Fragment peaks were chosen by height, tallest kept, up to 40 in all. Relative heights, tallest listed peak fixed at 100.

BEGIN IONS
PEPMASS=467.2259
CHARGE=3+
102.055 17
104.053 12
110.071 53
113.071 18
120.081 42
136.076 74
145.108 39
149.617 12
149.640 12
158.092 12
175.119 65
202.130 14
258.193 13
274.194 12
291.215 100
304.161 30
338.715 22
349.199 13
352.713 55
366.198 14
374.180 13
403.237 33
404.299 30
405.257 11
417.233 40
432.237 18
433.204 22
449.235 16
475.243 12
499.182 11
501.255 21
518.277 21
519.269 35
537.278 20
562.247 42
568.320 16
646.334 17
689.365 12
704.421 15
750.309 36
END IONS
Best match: [iTRAQ4plex]-GFTSLGMEEER
Confidence: firm, 99%
Mods: an iTRAQ 4-plex tag on the N-terminus | Molecular formula: C56[13C]3H94N15[15N]O21S | Error: -0.9 ppm | Backbone bonds with an ion: 8 of 10 | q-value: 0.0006 | Species: Mus musculus | Order not shown by the fragments: T3-S4, G6-M7
Peaks accounted for: y1 = 175.119, y2 = 304.161, y3 = 433.204, y4 = 562.247, y6 = 750.309, b1 = 202.130, b2 = 349.199, b4 = 537.278, y1-NH3 = 158.092, b3-H2O = 432.237, b4-H2O = 519.269, immonium E = 102.055, immonium M = 104.053, immonium F = 120.081, whole tag = 145.108

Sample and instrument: Sample source (organism): Mus musculus. Conditions of this sample: material: sperm; itraq mix: Cmtm4 knockout and wild type. The peptides result from digestion with trypsin. Source instrument: Q Exactive.